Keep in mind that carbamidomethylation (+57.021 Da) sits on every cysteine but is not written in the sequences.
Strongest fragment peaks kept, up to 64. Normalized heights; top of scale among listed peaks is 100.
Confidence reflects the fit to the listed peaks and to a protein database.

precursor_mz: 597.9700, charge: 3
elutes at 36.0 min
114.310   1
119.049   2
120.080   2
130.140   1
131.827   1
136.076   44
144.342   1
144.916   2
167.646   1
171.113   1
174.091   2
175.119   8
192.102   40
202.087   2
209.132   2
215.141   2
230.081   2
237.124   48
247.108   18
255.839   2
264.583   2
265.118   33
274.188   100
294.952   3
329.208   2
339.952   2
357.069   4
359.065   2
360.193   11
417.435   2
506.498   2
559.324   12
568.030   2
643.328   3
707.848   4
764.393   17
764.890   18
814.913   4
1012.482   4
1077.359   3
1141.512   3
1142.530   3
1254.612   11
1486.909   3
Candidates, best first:
* YTLETRPN(deam)QEGIDVR - 60%
* YTLETRPNQ(deam)EGIDVR - 40%
These differ only in where the modification sits.
Protein: Insulin-degrading enzyme (IDE, P14735)
Location: 224-238
Organism: Homo sapiens
Fragment ions under the best match: 175.12 y1 | 274.19 y2 | 559.32 y5 | 643.33 y11++ | 707.85 y12++ | 814.91 y14++ | 265.12 b2 | 764.39 b6 | 247.11 b2-H2O | 360.19 b3-H2O | 237.12 a2 | 171.11 internal GI | 215.14 internal TL | 136.08 imm. Y

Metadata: Material from Homo sapiens was analysed. The peptides result from digestion with trypsin. Fragmented by HCD.